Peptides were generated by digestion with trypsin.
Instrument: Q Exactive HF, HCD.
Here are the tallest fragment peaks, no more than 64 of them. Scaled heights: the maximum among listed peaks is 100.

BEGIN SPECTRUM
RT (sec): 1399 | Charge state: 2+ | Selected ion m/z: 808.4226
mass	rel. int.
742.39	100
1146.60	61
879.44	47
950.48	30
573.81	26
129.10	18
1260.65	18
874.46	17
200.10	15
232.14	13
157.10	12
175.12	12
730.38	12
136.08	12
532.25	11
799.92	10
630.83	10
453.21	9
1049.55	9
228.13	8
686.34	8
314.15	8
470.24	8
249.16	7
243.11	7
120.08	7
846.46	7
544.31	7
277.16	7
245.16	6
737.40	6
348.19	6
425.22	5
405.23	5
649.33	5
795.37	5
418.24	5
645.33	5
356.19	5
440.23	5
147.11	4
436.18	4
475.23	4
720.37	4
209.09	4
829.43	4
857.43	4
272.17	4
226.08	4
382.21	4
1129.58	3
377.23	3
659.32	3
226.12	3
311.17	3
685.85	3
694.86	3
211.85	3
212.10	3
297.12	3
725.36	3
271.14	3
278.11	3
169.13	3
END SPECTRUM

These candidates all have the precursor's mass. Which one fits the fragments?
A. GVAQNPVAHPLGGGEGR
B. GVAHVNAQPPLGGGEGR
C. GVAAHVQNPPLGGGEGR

Answer: A, GVAQNPVAHPLGGGEGR.

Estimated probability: 99%
Identified fragments:
175.12 y1
232.14 y2
475.23 y5
532.25 y6
645.33 y7
742.39 y8
879.44 y9
440.23 y9^2
950.48 y10
1049.55 y11
1146.60 y12
573.81 y12^2
1260.65 y13
630.83 y13^2
694.86 y14^2
730.38 y15^2
157.10 b2
228.13 b3
356.19 b4
470.24 b5
737.40 b8
874.46 b9
725.36 y8-17
1129.58 y12-17
685.85 y14-18^2
686.34 y14-17^2
453.21 b5-17
649.33 b7-17
720.37 b8-17
857.43 b9-17
129.10 a2
846.46 a9
799.92 prec-17^2
200.10 internal AQ
212.10 internal NP
243.11 internal QN
311.17 internal NPV
314.15 internal AQN
382.21 internal NPVA
405.23 internal PVAH